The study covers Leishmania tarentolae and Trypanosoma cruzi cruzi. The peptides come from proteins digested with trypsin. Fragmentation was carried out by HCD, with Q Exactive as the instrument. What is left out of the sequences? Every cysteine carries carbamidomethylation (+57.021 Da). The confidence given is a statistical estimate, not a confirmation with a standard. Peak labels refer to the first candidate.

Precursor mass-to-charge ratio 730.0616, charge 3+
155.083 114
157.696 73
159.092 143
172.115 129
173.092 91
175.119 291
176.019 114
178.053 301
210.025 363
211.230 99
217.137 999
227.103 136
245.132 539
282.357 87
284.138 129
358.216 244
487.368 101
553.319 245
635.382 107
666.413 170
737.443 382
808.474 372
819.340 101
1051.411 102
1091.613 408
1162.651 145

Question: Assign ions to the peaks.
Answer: y_1 +R (175.119), y_4 +HQL (553.319), y_6 +AL (737.443), y_7 +A (808.474), y_9 +PW (1091.613), y_10 +A (1162.651), b_2 +ML (245.132), b_3 +L (358.216), a_2 (217.137), internal-PE (227.103), internal-PW (284.138), imm. W (159.092)

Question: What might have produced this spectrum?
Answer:
1. MLLAKENPEAPWAALHQLR - 0.99